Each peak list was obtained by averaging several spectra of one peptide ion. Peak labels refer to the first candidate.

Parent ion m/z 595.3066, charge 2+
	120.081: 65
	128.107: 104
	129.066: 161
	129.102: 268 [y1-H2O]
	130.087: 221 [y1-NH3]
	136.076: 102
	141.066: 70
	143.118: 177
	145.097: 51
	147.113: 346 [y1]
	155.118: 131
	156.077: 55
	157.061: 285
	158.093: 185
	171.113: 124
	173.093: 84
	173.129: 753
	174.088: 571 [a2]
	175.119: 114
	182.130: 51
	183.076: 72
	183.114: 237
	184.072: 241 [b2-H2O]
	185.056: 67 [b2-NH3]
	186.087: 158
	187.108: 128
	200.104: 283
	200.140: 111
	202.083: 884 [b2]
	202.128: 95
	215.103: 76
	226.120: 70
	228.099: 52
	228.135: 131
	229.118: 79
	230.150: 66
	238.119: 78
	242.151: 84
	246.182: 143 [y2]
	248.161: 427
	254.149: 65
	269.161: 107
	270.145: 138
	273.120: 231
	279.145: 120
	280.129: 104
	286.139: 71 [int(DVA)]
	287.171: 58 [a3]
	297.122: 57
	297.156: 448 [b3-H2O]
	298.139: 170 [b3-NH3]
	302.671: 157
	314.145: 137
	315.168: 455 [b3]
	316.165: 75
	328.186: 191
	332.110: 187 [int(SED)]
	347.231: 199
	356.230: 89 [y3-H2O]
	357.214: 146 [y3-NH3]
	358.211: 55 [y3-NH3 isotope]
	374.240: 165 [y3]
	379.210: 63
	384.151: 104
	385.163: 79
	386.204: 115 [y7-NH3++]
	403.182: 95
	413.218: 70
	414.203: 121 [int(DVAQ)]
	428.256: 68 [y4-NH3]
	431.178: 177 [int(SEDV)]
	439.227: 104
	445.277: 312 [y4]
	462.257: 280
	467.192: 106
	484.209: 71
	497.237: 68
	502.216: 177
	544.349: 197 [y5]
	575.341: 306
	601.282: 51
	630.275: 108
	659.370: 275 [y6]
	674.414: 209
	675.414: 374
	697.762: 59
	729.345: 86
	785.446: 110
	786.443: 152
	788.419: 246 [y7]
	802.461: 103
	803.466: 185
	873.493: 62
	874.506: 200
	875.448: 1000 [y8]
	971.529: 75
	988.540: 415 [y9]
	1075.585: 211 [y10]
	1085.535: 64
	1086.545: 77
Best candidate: NSISEDVAQVK 0.99
Modified residues: none
Theoretical neutral mass: 1188.5986 Da
Matched intensity: 44%
Bonds covered: 10 of 10
Order not fixed by the main ion series: none

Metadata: The material is from Escherichia coli. Peptides were fragmented with HCD.